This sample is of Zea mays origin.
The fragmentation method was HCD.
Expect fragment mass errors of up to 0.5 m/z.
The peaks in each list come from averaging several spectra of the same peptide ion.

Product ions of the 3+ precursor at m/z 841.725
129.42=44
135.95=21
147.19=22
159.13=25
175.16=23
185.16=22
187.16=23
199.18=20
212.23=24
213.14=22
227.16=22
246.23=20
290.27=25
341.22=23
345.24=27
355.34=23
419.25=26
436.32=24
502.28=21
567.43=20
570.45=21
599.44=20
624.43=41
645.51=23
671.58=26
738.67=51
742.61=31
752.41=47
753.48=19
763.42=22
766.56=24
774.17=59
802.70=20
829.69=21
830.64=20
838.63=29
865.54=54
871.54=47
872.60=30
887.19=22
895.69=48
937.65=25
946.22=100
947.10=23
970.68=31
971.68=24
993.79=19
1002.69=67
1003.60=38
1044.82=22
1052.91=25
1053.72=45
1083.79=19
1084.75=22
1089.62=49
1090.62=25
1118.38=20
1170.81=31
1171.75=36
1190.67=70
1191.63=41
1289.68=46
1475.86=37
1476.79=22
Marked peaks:
175.16  y1
436.32  y3
567.43  y4
624.43  y5
752.41  y6
865.54  y7
1089.62  y9
1190.67  y10
1289.68  y11
645.51  y11++
1475.86  y13
738.67  y13++
774.17  y14++
838.63  y15++
895.69  y16++
946.22  y17++
1052.91  y19++
159.13  b2
290.27  b3
419.25  b4
1118.38  b21++
993.79  y18-H2O++
502.28  b5-H2O
829.69  y15-H2O++ or b16++
1002.69  y18++ or y8
1044.82  b20++ or y19-NH3++
753.48  y6 13C
1090.62  y9 13C
1191.63  y10 13C
1476.79  y13 13C
Best candidate: TGMETLTNEAGEVTSHLQGMFNR (almost certain, 99%)
Modified residues: none; Elemental formula: C104H167N31O38S2; Explained intensity: 55%; Protein: Flap endonuclease 1 (FEN1, B4FHY0); Residues: 49-71; Taxon: Zea mays; Order taken from the database: T1-G2, T5-L6, G11-E12, S15-H16